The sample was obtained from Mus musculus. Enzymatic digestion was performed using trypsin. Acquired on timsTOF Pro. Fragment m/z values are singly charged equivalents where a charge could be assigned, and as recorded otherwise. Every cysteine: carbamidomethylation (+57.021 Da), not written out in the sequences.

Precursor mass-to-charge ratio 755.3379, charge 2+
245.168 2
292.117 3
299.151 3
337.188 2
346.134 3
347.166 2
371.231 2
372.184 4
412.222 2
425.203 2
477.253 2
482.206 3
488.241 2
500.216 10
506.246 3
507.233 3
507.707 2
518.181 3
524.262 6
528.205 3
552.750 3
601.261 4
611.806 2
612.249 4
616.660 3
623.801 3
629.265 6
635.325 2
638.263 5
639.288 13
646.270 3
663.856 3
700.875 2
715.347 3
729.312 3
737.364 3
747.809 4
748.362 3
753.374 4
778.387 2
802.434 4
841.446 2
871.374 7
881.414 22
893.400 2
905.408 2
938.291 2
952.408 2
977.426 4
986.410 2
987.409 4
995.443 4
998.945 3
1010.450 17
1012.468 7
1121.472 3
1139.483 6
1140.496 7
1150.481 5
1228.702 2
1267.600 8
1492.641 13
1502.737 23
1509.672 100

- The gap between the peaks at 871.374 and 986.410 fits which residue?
  The peaks are 115.036 apart, matching aspartate (D) with residue mass 115.027.

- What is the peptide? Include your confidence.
  * [Gln->pyro-Glu]-QMKEEELDYWR: 0.99

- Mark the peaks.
  482.206 is b_4-18, 500.216 is b_4, 507.233 is y_3-17, 524.262 is y_3, 601.261 is a_5, 629.265 is b_5, 639.288 is y_4, 871.374 is b_7, 881.414 is y_6, 986.410 is b_8, 1010.450 is y_7, 1121.472 is y_8-18, 1139.483 is y_8, 1140.496 is y_8 isotope, 1267.600 is y_9, 1509.672 is precursor

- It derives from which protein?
  Cilia- and flagella- associated protein 210 (Cfap210, A0JLY1), residues 442 to 452.